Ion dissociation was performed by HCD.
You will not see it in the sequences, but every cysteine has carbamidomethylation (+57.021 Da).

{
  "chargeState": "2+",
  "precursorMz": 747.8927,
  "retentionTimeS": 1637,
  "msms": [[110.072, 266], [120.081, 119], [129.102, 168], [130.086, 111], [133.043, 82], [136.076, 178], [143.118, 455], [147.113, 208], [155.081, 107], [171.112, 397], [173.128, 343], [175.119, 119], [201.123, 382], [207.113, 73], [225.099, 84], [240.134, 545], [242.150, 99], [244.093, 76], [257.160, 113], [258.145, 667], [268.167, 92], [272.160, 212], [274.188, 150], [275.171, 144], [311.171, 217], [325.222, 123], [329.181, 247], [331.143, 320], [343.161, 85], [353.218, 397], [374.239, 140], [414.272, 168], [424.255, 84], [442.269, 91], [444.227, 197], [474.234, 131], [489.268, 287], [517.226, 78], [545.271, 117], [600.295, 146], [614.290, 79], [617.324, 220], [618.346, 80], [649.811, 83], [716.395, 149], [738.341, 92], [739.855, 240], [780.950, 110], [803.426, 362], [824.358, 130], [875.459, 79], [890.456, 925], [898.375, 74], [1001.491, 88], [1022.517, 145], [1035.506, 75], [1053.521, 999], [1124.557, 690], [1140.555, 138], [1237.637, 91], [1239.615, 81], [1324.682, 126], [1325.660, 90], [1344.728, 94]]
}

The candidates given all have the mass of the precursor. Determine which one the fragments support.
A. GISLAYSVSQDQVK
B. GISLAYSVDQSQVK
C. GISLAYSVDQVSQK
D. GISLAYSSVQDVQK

Answer: D

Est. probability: 0.99
What each peak is: y1 = 147.113, y2 = 275.171, y3 = 374.239, y4 = 489.268, y5 = 617.324, y6 = 716.395, y7 = 803.426, y8 = 890.456, y9 = 1053.521, y10 = 1124.557, y11 = 1237.637, y12 = 1324.682, b2 = 171.112, b3 = 258.145, b5 = 442.269, y1-H2O = 129.102, y1-NH3 = 130.086, y2-H2O = 257.160, y5-NH3 = 600.295, y9-H2O = 1035.506, b3-H2O = 240.134, b4-H2O = 353.218, b5-H2O = 424.255, a2 = 143.118, a5 = 414.272, internal IS-CO = 173.128, internal IS = 201.123, internal QD = 244.093, internal SLA = 272.160, internal VQD = 343.161, immonium Y = 136.076